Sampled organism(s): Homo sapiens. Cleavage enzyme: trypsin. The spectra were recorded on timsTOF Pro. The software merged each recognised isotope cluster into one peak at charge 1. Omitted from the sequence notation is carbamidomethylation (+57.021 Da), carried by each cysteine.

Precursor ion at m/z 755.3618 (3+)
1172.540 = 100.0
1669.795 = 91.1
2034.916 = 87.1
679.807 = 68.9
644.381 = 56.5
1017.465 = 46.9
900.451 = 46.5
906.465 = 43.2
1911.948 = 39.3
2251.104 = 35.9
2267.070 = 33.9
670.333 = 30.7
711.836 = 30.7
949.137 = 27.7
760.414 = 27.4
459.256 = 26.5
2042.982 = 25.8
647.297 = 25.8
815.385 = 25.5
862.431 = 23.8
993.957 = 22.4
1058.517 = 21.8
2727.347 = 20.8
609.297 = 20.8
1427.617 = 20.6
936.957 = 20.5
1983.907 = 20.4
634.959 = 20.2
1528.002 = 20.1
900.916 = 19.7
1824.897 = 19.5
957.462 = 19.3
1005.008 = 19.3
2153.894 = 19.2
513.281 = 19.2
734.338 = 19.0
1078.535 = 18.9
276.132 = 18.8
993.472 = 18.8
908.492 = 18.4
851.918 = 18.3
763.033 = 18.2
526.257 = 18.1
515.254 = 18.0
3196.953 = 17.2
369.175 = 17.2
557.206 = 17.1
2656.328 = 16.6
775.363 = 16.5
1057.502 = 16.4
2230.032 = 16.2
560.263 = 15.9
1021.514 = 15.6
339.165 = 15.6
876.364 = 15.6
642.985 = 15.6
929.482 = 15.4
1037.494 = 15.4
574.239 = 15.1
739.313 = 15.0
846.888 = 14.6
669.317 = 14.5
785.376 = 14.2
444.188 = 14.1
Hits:
* FGAFHSPALEDADFDGKPMVL (99%)
Elemental formula: C104H150N24O31S
Mass error: +0.7 ppm
Explained intensity: 29%
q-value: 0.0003
Specificity: one end was not made by the enzyme
Stretches of unproven order: F1-A3, F4-H5, P7-A8, L9-E10, F14-D15, G16-K17, P18-M19, V20-L21
Peaks accounted for:
459.256  y4
644.381  y6 +GK
906.465  y8 +FD
1021.514  y9 +D
276.132  b3 +FGA
560.263  b5 +FH
647.297  b6 +S
815.385  b8 +PA
1057.502  b10 +LE
1172.540  b11 +D
679.807  b13 2+ +AD
1017.465  b19 2+
2042.982  y19-NH3